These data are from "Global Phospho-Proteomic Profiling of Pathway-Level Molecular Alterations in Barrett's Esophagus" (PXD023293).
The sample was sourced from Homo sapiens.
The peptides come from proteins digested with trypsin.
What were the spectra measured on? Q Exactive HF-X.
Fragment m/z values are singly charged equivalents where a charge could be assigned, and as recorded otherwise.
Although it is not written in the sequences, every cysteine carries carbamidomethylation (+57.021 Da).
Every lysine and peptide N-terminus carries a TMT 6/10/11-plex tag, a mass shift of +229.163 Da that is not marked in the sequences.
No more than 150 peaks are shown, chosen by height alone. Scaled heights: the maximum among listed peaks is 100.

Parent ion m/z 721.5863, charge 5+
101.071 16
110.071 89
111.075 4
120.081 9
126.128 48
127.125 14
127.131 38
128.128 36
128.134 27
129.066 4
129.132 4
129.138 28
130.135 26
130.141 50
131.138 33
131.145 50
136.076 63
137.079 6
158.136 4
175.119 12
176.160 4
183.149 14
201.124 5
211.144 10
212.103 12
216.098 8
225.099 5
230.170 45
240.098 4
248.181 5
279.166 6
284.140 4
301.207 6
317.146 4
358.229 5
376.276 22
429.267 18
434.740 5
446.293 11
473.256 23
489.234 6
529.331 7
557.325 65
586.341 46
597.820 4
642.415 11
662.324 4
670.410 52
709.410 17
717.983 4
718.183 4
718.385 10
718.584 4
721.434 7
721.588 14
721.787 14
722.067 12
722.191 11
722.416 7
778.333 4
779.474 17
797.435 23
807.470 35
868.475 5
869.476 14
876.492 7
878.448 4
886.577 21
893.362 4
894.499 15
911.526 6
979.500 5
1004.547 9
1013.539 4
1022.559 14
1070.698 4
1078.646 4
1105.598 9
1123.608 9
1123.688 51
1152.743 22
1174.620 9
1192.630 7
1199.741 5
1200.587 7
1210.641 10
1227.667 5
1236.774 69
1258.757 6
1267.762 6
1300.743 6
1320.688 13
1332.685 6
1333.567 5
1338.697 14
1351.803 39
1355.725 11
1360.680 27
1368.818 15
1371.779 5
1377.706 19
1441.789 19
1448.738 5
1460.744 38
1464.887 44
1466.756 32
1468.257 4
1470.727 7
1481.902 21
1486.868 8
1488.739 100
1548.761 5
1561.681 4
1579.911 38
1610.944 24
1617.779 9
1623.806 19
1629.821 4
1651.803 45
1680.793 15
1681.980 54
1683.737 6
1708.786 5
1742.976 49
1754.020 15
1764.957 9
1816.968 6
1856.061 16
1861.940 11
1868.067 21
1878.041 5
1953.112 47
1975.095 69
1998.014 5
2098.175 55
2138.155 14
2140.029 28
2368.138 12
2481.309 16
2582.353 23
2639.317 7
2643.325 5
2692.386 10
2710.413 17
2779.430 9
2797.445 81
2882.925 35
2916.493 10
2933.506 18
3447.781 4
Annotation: no ion series assigned
Hits: unidentified
Measured neutral mass: 3602.895 Da